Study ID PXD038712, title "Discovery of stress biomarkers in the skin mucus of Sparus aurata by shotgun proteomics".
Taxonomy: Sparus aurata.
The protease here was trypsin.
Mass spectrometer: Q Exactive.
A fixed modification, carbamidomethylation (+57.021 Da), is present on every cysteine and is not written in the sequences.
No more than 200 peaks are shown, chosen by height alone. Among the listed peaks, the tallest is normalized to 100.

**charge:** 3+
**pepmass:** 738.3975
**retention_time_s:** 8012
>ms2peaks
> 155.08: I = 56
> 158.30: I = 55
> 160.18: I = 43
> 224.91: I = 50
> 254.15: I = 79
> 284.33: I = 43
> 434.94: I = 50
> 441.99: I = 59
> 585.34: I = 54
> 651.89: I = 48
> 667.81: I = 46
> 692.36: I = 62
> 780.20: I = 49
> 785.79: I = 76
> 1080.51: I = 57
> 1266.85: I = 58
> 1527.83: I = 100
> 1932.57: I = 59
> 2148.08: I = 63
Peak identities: 585.34 is y5, 1527.83 is y13, 155.08 is b2, 254.15 is b3
Matches:
1) GPVAPYTPVFLDGWKPEALR, probability 60%
Neutral mass: 2212.171 Da